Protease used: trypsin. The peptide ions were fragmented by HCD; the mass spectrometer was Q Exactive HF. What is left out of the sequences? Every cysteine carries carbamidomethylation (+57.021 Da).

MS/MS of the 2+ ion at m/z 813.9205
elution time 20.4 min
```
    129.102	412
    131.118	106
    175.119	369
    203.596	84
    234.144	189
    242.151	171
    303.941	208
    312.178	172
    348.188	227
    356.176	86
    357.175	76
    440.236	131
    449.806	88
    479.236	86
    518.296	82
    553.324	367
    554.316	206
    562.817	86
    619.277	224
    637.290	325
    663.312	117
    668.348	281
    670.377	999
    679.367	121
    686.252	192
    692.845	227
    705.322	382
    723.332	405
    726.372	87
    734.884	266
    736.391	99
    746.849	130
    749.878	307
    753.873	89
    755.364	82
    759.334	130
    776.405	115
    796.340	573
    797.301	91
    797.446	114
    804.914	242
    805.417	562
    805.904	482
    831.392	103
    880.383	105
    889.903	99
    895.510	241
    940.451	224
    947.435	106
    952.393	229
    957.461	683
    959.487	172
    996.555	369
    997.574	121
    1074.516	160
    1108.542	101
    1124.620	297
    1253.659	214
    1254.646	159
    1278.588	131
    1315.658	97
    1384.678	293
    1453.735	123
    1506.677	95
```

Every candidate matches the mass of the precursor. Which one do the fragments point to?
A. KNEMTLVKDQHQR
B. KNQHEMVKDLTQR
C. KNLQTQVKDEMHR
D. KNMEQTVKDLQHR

Answer: D
Count the b and y ions that match: 7 for A, 4 for B, 6 for C and 17 for D.

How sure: almost certain
Fragment matches: y1 at 175.119, y2 at 312.178, y3 at 440.236, y4 at 553.324, y5 at 668.348, y7 at 895.510, y8 at 996.555, y9 at 1124.620, y9(2+) at 562.817, y10 at 1253.659, y11 at 1384.678, y11(2+) at 692.845, y12(2+) at 749.878, b7 at 831.392, b8 at 959.487, b9 at 1074.516, b11 at 1315.658, b3-H2O at 356.176, prec-H2O(2+) at 804.914, prec-NH3(2+) at 805.417, DLQ internal at 357.175